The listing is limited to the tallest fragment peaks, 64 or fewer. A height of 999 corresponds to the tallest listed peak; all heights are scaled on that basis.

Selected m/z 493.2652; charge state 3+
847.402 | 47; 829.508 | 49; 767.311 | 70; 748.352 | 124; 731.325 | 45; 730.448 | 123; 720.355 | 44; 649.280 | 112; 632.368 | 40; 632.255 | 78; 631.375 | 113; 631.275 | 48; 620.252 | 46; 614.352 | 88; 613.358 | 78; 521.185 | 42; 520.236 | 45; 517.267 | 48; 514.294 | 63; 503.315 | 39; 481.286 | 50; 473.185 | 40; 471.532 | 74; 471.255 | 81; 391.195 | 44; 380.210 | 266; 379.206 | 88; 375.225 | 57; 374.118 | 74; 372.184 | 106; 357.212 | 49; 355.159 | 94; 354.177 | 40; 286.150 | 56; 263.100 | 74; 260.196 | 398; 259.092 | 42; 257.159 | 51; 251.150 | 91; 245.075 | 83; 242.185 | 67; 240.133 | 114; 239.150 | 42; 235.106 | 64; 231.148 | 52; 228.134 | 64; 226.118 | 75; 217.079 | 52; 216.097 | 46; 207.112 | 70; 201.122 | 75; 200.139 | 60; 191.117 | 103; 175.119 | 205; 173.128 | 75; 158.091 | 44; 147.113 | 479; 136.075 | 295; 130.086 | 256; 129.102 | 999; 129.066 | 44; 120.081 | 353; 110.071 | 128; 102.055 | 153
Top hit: KFDEEVVQKDIK
Confidence in the match: fairly confident, 90%
PTMs: none; Calculated monoisotopic mass: 1476.7824 Da; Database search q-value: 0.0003; Stretches of unproven order: K1-D3
What each peak is:
* 102.055 = Imm-E
* 120.081 = Imm-F
* 129.102 = y(1)-H2O
* 130.086 = y(1)-NH3
* 147.113 = y(1)
* 242.185 = y(2)-H2O
* 260.196 = y(2)
* 357.212 = y(3)-H2O
* 372.184 = internal QKD
* 374.118 = internal DEE
* 375.225 = y(3)
* 391.195 = b(3)
* 471.255 = internal VQKD
* 473.185 = internal DEEV
* 503.315 = y(4)
* 520.236 = b(4)
* 521.185 = internal FDEE
* 613.358 = y(5)-H2O
* 614.352 = y(5)-NH3
* 631.275 = b(5)-H2O
* 631.375 = y(5)
* 632.255 = b(5)-NH3
* 649.280 = b(5)
* 720.355 = a(6)
* 730.448 = y(6)
* 731.325 = b(6)-NH3
* 748.352 = b(6)
* 829.508 = y(7)

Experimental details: Proteins were proteolysed with trypsin. For these measurements the instrument was Q Exactive and fragmentation was done by HCD.